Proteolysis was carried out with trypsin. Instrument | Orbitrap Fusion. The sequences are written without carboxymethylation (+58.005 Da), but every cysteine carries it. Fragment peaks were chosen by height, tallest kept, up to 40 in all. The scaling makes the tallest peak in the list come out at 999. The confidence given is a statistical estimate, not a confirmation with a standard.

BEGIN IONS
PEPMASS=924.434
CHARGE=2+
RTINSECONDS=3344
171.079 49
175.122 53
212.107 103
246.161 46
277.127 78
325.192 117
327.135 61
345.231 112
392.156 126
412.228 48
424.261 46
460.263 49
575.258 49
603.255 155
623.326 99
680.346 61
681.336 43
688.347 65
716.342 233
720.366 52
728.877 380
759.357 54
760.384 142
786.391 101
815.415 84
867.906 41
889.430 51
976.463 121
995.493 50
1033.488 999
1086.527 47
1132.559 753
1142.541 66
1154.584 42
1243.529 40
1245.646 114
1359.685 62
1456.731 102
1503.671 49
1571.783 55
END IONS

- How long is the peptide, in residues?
  It has 16 residues.

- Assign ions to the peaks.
  175.122 -> y1, 212.107 -> int(PN), 246.161 -> y2, 277.127 -> b2, 325.192 -> int(PNI), 327.135 -> int(DPN), 345.231 -> y3, 392.156 -> b3, 424.261 -> int(PNIV), 460.263 -> y4, 575.258 -> a5, 603.255 -> b5, 623.326 -> y5, 680.346 -> y12²⁺, 688.347 -> a6, 716.342 -> b6, 720.366 -> y13-NH3²⁺, 728.877 -> y13²⁺, 760.384 -> y6, 786.391 -> y14²⁺, 815.415 -> b7, 867.906 -> y15²⁺, 889.430 -> y7, 976.463 -> y8, 1033.488 -> y9, 1132.559 -> y10, 1245.646 -> y11, 1359.685 -> y12, 1456.731 -> y13, 1503.671 -> b13, 1571.783 -> y14

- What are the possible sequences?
  IM[+31.9898]DPNIVGSEHYDVAR (90%)